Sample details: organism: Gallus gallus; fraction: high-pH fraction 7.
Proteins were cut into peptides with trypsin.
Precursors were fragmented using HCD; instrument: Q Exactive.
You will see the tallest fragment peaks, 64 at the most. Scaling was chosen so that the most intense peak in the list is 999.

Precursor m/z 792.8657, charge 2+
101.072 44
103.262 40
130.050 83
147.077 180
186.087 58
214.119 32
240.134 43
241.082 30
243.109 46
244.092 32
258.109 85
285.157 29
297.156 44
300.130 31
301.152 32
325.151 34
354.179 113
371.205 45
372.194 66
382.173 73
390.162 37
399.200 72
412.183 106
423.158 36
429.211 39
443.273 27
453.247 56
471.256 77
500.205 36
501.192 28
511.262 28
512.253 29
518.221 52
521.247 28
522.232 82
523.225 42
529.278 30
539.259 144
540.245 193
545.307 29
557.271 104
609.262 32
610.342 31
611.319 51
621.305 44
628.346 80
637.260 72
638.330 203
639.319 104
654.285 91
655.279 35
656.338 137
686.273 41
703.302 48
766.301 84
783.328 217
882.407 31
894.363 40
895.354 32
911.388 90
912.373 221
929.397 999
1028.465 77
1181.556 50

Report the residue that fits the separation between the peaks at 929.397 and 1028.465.
They sit 99.068 apart, and that matches valine (V) (residue mass 99.068).

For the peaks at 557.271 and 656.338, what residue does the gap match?
Taking the difference yields 99.067, in agreement with valine (V), residue mass 99.068.

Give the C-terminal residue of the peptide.
Q, glutamine.

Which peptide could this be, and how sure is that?
GQGGVSAVPEGQQNEQ, probability 99%

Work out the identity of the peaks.
* 147.077 = y1
* 390.162 = y3
* 518.221 = y4
* 703.302 = y6
* 929.397 = y8
* 1028.465 = y9
* 186.087 = b2
* 243.109 = b3
* 300.130 = b4
* 399.200 = b5
* 557.271 = b7
* 656.338 = b8
* 130.050 = y1-NH3
* 258.109 = y2-H2O
* 501.192 = y4-NH3
* 686.273 = y6-NH3
* 911.388 = y8-H2O
* 912.373 = y8-NH3
* 382.173 = b5-NH3
* 539.259 = b7-H2O
* 540.245 = b7-NH3
* 638.330 = b8-H2O
* 371.205 = a5
* 628.346 = a8
* 214.119 = internal GGV
* 244.092 = internal NE
* 301.152 = internal GGVS
* 412.183 = internal PEGQ
* 654.285 = internal PEGQQN
* 101.072 = immonium Q

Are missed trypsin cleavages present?
None present.